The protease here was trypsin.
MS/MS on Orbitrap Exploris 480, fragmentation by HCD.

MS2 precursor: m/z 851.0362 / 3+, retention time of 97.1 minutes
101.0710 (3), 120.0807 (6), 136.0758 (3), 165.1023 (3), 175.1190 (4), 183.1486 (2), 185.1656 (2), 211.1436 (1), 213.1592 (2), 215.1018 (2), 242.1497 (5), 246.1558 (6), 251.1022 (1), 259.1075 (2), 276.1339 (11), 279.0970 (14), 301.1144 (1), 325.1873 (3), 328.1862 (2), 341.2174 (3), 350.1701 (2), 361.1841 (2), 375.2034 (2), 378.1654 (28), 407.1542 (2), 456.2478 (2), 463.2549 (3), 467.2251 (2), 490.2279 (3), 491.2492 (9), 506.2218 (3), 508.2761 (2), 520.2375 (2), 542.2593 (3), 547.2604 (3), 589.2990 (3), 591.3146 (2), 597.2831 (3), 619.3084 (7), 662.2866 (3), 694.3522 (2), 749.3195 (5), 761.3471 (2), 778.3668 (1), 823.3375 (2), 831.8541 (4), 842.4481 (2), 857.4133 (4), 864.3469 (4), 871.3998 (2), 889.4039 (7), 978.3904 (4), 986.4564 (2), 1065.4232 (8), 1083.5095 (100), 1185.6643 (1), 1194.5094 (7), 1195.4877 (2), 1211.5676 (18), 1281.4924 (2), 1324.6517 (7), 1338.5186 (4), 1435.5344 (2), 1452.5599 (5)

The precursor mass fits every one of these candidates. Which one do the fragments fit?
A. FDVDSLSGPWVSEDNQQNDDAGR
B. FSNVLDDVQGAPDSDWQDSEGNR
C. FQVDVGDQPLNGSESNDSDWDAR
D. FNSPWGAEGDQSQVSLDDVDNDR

(C)

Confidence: 99%
Peaks accounted for:
imm. Q 101.0710
imm. F 120.0807
y1 175.1190
y2 246.1558
b2-NH3 259.1075
b2 276.1339
int. GDQ 301.1144
int. PLN 325.1873
y3 361.1841
b3 375.2034
b4 490.2279
y4 547.2604
b5 589.2990
y5 662.2866
y6 749.3195
b7 761.3471
y15-NH3 2+ 823.3375
y15 2+ 831.8541
y7 864.3469
b8-H2O 871.3998
b8 889.4039
y8 978.3904
b9 986.4564
y9 1065.4232
y11 1281.4924
y12 1338.5186
y13-NH3 1435.5344
y13 1452.5599
Likely also present: YDVLQPEYNLYER (2+), giving b2 279.0970, b3 378.1654, y3 467.2251, b4 491.2492, b5 619.3084, y5 694.3522, y6 857.4133, y8 1083.5095, y9 1211.5676, y10 1324.6517